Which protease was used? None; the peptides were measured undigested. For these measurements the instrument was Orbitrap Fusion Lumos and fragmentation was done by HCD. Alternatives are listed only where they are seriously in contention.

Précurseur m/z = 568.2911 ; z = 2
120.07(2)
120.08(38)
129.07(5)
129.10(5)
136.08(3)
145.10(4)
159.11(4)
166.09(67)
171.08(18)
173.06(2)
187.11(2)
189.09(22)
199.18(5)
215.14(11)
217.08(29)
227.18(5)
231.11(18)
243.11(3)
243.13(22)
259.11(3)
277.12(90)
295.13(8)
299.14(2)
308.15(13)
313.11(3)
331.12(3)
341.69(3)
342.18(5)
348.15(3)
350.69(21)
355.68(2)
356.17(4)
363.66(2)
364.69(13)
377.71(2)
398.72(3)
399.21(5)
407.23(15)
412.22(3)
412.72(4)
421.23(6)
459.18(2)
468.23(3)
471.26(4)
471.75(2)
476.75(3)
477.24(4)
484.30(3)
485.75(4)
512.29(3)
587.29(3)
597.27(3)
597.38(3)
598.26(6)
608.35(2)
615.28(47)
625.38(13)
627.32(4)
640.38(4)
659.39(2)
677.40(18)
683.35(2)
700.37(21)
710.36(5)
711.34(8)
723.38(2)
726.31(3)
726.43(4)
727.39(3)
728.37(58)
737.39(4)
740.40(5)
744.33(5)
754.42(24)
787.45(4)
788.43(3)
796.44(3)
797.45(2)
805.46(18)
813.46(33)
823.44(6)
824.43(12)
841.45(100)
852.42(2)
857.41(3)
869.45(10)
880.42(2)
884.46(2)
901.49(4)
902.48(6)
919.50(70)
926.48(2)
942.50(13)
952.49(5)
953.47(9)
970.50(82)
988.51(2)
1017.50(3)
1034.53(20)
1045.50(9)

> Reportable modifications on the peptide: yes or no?
None.

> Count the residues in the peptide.
9 residues in total.

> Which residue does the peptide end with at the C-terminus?
Phenylalanine, written F.

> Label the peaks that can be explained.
{"y1 +F": 166.09, "y2 +E": 295.13, "y5 +RIL": 677.40, "y6 +Q": 805.46, "y7 +N": 919.50, "y8 +D": 1034.53, "b2 +TD": 217.08, "b3 +N": 331.12, "b4 +Q": 459.18, "b5 +R": 615.28, "b5++": 308.15, "b6 +I": 728.37, "b6++": 364.69, "b7 +L": 841.45, "b7++": 421.23, "b8 +E": 970.50, "b8++": 485.75, "y2-H2O": 277.12, "y5-H2O": 659.39, "y6-H2O": 787.45, "y6-NH3": 788.43, "y7-H2O": 901.49, "y7-NH3": 902.48, "y8-NH3": 1017.50, "b3-H2O": 313.11, "b5-H2O": 597.27, "b5-NH3": 598.26, "b5-H2O++": 299.14, "b6-H2O": 710.36, "b6-NH3": 711.34, "b6-H2O++": 355.68, "b6-NH3++": 356.17, "b7-H2O": 823.44, "b7-NH3": 824.43, "b7-H2O++": 412.22, "b7-NH3++": 412.72, "b8-H2O": 952.49, "b8-NH3": 953.47, "b8-H2O++": 476.75, "b8-NH3++": 477.24, "a2": 189.09, "a5": 587.29, "a6": 700.37, "a7": 813.46, "a8": 942.50, "internal-IL-CO": 199.18, "internal-LE-CO": 215.14, "internal-IL": 227.18, "internal-NQ": 243.11, "internal-LE": 243.13, "internal-NQR": 399.21, "internal-NQRI": 512.29, "imm F": 120.08}

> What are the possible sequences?
TDNQRILEF (confidence 0.99)

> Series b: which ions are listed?
b2, b3, b4, b5, b6, b7 and b8.

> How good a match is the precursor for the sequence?
Calculated m/z 568.2907 implies an error of +0.6 ppm.